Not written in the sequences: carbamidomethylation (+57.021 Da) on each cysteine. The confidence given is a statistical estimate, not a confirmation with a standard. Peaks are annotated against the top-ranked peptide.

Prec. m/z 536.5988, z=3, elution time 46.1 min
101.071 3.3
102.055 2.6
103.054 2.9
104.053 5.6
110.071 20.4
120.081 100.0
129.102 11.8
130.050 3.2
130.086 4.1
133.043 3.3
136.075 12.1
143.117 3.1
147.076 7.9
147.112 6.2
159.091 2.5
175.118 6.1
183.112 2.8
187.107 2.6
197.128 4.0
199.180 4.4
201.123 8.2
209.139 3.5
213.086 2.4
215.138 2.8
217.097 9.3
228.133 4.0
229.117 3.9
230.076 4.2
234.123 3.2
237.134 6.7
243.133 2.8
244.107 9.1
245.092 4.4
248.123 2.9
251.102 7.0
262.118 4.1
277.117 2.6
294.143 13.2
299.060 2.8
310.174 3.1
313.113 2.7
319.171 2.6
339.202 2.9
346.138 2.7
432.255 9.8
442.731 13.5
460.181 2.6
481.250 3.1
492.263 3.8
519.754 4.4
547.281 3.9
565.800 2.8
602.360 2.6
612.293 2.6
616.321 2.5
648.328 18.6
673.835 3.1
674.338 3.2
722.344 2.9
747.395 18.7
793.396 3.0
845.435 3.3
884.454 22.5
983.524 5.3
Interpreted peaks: 175.118 is y1, 319.171 is y3, 432.255 is y4, 547.281 is y5, 648.328 is y6, 747.395 is y7, 884.454 is y8, 442.731 is y8++, 983.524 is y9, 492.263 is y9++, 565.800 is y10++, 616.321 is y11++, 673.835 is y12++, 262.118 is b2, 722.344 is y13-NH3++, 244.107 is b2-H2O, 245.092 is b2-NH3, 460.181 is b4-H2O, 234.123 is a2, 183.112 is int(VT-H2O), 201.123 is int(VT), 209.139 is int(VH-CO), 229.117 is int(DL), 230.076 is int(ND), 237.134 is int(VH), 110.071 is H immonium, 120.081 is F immonium, 674.338 is y12++ isotope
Proposed sequence: FNDTFVHVTDLSGR
Confidence: 99%
Could also be: nothing close
Modified residues: none | Formula: C71H106N20O23 | Theoretical neutral mass: 1606.7740 Da | Precursor error: +0.4 ppm | Explained intensity: 65% | Bonds covered: 11 of 13 | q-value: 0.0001 | Source protein: 40S ribosomal protein S14 (LOC116290846, A0A6P8HDQ6) | Precursor neutral mass: 1606.775 Da | Termini: one end was not made by the enzyme | Order not shown by the fragments: F1-N2, S12-G13

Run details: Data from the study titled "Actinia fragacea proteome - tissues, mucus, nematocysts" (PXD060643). The analysed material came from Actinia fragacea. Enzyme used for proteolysis: trypsin. The instrument was Q Exactive HF, and the fragmentation method was HCD.